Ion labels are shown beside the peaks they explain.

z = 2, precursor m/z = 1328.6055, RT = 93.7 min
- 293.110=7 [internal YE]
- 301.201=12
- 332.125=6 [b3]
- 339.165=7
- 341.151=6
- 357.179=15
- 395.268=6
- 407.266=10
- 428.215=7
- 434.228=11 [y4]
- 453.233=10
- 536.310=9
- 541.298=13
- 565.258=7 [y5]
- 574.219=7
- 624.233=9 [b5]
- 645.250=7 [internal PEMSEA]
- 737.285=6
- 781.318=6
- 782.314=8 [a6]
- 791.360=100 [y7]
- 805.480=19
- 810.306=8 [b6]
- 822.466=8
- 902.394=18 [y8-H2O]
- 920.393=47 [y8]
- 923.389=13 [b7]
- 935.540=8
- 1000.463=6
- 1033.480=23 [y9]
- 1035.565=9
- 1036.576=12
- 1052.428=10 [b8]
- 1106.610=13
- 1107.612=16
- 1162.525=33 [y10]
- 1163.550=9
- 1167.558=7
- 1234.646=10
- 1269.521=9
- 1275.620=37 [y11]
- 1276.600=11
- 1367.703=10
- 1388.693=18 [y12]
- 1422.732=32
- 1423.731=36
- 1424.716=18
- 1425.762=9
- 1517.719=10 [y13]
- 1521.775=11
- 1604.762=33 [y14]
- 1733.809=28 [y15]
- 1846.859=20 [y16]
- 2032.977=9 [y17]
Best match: AEMYEWLESELLEIEPEMSEAK
Match confidence: very high, 99%
Monoisotopic mass: 2655.1972 Da
Share of listed intensity explained: 56%
Cleavages seen: 14 of 21
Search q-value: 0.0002
Protein match: Outer membrane protein (PBR_0331, D8DXY2)
Organism: Segatella baroniae
Measured neutral mass: 2655.196 Da
Residues whose order the peaks leave open: A1-M3, Y4-E5, P16-E17, S19-K22

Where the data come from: The sample was sourced from Segatella baroniae B14. The sample: strain: B14; material: cells; medium: M2-B. The digest was prepared with trypsin. Run on Q Exactive HF, fragmented with HCD.